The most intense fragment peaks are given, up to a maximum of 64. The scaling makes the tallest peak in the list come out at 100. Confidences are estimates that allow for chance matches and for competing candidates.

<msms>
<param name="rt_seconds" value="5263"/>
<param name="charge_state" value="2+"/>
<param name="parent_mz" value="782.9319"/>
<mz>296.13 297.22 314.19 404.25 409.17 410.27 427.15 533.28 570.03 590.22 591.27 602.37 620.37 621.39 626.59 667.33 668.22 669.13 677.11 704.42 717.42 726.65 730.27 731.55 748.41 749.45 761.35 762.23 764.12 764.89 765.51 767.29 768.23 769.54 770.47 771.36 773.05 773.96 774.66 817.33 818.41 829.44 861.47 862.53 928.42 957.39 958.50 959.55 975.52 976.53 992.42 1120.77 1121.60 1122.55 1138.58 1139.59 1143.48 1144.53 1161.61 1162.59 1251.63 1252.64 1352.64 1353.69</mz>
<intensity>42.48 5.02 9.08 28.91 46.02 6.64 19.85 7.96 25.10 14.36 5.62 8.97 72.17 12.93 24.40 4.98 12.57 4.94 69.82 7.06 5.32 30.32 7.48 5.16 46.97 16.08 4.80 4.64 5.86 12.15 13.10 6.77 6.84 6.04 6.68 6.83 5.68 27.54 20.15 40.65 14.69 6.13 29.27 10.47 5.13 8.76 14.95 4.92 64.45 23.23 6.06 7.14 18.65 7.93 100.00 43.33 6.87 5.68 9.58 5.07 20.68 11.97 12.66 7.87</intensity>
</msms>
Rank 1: [Acetyl]-AVTLYNLKSESGLK
How sure: 99%
Mods: acetylation on the N-terminus | Formula: C70H117N17O23 | Precursor mass error: -1.0 ppm | Bonds covered: 10 of 13 | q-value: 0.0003 | Protein: Translation elongation factor EF1B beta/delta subunit guanine nucleotide exchange domain-containing protein (KIW84_040318, A0A9D4X5T2) | Residues: 2-15 | Species: Pisum sativum | Order not shown by the fragments: S11-K14
Peaks accounted for: 296.13 b3-H2O+, 314.19 b3+, 404.25 y4+, 409.17 b4-H2O+, 410.27 b4-H2O+ isotope, 427.15 b4+, 533.28 y5+, 570.03 y10++, 590.22 b5+, 591.27 b5+ isotope, 602.37 y6-H2O+, 620.37 y6+, 621.39 y6+ isotope, 626.59 y11++, 677.11 y12++, 704.42 b6+, 717.42 y13-H2O++, 726.65 y13++, 748.41 y7+, 749.45 y7+ isotope, 773.96 precursor-H2O++, 774.66 precursor-NH3++, 817.33 b7+, 818.41 b7+ isotope, 861.47 y8+, 862.53 y8+ isotope, 928.42 b8-NH3+, 958.50 y9-NH3+, 959.55 y9-NH3+ isotope, 975.52 y9+, 976.53 y9+ isotope, 1121.60 y10-NH3+, 1122.55 y10-NH3+ isotope, 1138.58 y10+, 1139.59 y10+ isotope, 1143.48 b10-H2O+, 1161.61 b10+, 1162.59 b10+ isotope, 1251.63 y11+, 1252.64 y11+ isotope, 1352.64 y12+, 1353.69 y12+ isotope

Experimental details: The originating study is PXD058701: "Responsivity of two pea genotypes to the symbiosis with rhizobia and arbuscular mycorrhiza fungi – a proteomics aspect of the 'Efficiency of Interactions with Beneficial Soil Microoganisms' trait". Biological source: Lathyrus oleraceus. The study compares root proteome responses of a highly symbiotically responsive pea genotype (k-8274) and a low-responsive genotype (k-3358) grown in non-sterile soil. Plants were left uninoculated, given mineral nitrogen, inoculated with rhizobia, or co-inoculated with rhizobia and arbuscular mycorrhizal fungi, and roots were harvested after four weeks. This deposit holds only a subset of runs (control and rhizobia plus AMF). Sample details: strain: k-3358 (low responsive); material: root; treatment: non-inoculated control; time: 4 weeks growth; medium: non-sterile soil. The digesting enzyme was trypsin. MS/MS on LTQ Orbitrap, fragmentation by CID. Fragments were measured at unit resolution, so match them within 0.5 m/z.